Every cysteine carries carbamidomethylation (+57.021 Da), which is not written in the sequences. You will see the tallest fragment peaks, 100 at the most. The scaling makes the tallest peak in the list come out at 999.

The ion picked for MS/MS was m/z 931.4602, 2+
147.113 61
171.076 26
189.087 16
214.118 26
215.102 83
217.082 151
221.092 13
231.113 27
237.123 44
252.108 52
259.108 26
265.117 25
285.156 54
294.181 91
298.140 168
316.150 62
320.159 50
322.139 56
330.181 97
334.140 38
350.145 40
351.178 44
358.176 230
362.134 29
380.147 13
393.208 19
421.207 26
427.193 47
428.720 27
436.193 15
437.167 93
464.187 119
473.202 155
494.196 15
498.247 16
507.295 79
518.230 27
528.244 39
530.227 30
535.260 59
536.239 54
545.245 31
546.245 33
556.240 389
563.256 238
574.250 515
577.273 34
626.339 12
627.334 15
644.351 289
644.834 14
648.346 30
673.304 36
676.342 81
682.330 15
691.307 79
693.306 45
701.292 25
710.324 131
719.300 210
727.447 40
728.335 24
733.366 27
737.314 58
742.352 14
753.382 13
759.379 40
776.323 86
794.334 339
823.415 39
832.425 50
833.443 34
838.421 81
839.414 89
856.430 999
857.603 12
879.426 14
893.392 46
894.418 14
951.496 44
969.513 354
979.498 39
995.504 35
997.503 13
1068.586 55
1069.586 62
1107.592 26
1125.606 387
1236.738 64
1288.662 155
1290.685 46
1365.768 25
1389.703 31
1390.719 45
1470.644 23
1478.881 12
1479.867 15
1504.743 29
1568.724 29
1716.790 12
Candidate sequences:
* [-17.0265]-QFVDTYGVIPDHNVFK: 0.99
Chemical formula: C88H124N20O25
Intensity explained: 80%
Bond coverage: 13 of 15
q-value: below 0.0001
From protein: Outer membrane protein beta-barrel domain-containing protein (Bd1475, Q6MMZ4)
Location: 116-131
Organism: Bdellovibrio bacteriovorus
Identified fragments: 147.113 -> y1; 294.181 -> y2; 507.295 -> y4; 644.351 -> y5; 759.379 -> y6; 856.430 -> y7; 969.513 -> y8; 1068.586 -> y9; 1125.606 -> y10; 1288.662 -> y11; 644.834 -> y11^2; 1389.703 -> y12; 1504.743 -> y13; 259.108 -> b2; 358.176 -> b3; 473.202 -> b4; 574.250 -> b5; 737.314 -> b6; 794.334 -> b7; 1568.724 -> b14; 742.352 -> y6-NH3; 838.421 -> y7-H2O; 951.496 -> y8-H2O; 1107.592 -> y10-H2O; 556.240 -> b5-H2O; 719.300 -> b6-H2O; 776.323 -> b7-H2O; 231.113 -> a2; 330.181 -> a3; 189.087 -> int DT-CO; 214.118 -> int NV; 215.102 -> int VD; 217.082 -> int DT; 221.092 -> int YG; 237.123 -> int TY-CO; 252.108 -> int HN; 265.117 -> int TY; 298.140 -> int VDT-H2O; 316.150 -> int VDT; 320.159 -> int YGV; 322.139 -> int TYG; 350.145 -> int PDH; 351.178 -> int HNV; 362.134 -> int DTY-H2O; 380.147 -> int DTY; 421.207 -> int TYGV; 437.167 -> int DTYG; 464.187 -> int PDHN; 498.247 -> int HNVF; 563.256 -> int PDHNV; 710.324 -> int PDHNVF; 1069.586 -> y9+i

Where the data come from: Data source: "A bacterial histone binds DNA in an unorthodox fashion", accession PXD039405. Conditions of this sample: organism: Bdellovibrio bacteriovorus; material: cells; extract: whole cell extract; method: Q Exactive, HCD, 120 min gradient. Proteolysis: trypsin. Ion dissociation was performed by HCD.